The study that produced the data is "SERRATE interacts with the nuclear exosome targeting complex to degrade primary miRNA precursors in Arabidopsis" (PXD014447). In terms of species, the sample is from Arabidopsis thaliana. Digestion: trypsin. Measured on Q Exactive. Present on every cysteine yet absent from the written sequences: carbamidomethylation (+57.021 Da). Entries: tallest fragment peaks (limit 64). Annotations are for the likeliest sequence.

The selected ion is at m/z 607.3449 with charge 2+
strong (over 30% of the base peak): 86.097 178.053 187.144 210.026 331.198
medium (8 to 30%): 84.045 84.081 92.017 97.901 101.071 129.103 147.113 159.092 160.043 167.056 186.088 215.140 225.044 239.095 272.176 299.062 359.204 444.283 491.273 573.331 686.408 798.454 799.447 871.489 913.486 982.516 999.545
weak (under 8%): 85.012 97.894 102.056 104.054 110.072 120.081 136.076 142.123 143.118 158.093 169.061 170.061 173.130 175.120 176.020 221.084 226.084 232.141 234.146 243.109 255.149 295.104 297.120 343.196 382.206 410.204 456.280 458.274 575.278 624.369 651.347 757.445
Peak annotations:
84.045: Imm-E-H2O
84.081: Imm-K-NH3
86.097: Imm-L/I
101.071: Imm-Q
102.056: Imm-E
129.103: y1-H2O
147.113: y1
158.093: NA-CO internal
186.088: NA internal
187.144: a2
215.140: b2
234.146: y2
243.109: QN internal
331.198: y3
343.196: b3
444.283: y4
491.273: y9-H2O^2
573.331: y5
686.408: y6
757.445: y7
871.489: y8
982.516: y9-NH3
999.545: y9
Ranking:
  TIQNALELPSK: very high
Calculated mass: 1212.6714 Da | Backbone bonds with an ion: 9 of 10 | Observed mass: 1212.675 Da | Order not fixed by the main ion series: T1-I2